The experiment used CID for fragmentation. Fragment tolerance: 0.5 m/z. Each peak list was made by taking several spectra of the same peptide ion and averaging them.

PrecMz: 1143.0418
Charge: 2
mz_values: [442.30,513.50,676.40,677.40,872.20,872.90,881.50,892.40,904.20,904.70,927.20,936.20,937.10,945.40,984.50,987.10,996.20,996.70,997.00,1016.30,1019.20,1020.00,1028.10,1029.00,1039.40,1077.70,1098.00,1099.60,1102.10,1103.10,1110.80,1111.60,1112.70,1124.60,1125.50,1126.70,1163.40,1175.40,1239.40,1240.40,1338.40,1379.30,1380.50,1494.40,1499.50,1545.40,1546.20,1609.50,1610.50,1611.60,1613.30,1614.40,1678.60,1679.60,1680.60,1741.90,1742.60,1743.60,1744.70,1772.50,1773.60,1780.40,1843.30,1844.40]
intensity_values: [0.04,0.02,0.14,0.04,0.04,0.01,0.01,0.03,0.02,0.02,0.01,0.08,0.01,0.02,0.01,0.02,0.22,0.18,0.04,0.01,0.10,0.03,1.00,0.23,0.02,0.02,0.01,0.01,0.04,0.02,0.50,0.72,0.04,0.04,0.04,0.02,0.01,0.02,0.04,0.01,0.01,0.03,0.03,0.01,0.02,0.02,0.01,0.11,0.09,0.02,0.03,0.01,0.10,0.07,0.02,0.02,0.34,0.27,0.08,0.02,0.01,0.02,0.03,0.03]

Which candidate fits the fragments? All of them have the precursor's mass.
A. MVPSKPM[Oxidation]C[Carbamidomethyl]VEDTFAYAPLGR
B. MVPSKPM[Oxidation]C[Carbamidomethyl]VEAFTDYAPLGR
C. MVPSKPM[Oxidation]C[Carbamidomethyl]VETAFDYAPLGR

Which one? B, MVPSKPM[Oxidation]C[Carbamidomethyl]VEAFTDYAPLGR. A count of matched b and y ions gives 14 for A, 17 for B and 15 for C.

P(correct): 99%
Assignments:
- 442.30: y4+
- 676.40: y6+
- 892.40: y8+
- 1039.40: y9+
- 1110.80: y10+
- 1239.40: y11+
- 1742.60: y15+
- 936.20: y16++
- 1028.10: y18++
- 1077.70: y19++
- 1609.50: b14+
- 677.40: y6+ 13C
- 1240.40: y11+ 13C
- 1610.50: b14+ 13C
- 1743.60: y15+ 13C